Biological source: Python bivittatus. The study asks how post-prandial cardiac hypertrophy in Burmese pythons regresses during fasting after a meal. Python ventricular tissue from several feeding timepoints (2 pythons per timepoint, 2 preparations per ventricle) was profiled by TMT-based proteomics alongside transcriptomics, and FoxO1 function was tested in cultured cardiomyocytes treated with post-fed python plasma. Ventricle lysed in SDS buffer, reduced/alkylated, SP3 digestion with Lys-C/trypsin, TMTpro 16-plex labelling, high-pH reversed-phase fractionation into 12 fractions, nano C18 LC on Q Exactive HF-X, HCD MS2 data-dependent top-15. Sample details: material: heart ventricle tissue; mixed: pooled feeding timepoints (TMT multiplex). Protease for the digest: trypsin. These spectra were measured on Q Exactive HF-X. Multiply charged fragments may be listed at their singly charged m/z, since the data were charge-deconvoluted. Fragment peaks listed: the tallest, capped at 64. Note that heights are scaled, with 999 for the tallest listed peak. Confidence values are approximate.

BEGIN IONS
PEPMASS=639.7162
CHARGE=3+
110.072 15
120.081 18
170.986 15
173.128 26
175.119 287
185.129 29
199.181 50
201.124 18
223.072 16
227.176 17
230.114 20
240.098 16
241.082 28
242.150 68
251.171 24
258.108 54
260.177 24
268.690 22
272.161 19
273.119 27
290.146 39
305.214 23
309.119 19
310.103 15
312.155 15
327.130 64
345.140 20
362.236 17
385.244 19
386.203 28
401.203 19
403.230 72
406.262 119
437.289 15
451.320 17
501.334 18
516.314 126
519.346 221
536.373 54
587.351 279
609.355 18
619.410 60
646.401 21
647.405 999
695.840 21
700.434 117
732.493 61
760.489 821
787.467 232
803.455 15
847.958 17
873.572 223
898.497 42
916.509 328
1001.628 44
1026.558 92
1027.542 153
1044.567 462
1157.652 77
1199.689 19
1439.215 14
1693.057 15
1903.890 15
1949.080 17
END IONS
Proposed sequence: [TMTpro]-TLQLIQESLAIIDR, probability 0.99
Elemental formula: C79[13C]7H150N20[15N]2O26
Precursor error: +0.0 ppm
Intensity explained: 92%
Bond coverage: 13 of 13
Protein: Dystrophin-like (LOC103062955, A0A9F5MVI1)
Protein positions: 1256-1269
Order not fixed by the main ion series: none
Ions assigned: 175.12 = y1, 290.15 = y2, 403.23 = y3, 516.31 = y4, 587.35 = y5, 700.43 = y6, 787.47 = y7, 916.51 = y8, 1044.57 = y9, 1157.65 = y10, 406.26 = b1, 519.35 = b2, 647.41 = b3, 760.49 = b4, 873.57 = b5, 1001.63 = b6, 273.12 = y2-NH3, 386.20 = y3-NH3, 898.50 = y8-H2O, 1026.56 = y9-H2O, 1027.54 = y9-NH3, 501.33 = b2-H2O, 1199.69 = b8-H2O, 619.41 = a3, 732.49 = a4, 173.13 = internal SL-CO, 185.13 = internal LA, 199.18 = internal LI-CO, 201.12 = internal SL, 227.18 = internal LI, 230.11 = internal QE-CO, 240.10 = internal QE-H2O, 242.15 = internal LQ, 258.11 = internal QE, 272.16 = internal SLA, 327.13 = internal QES-H2O, 345.14 = internal QES, 385.24 = internal SLAI, 401.20 = internal ESLA, 305.21 = tag ion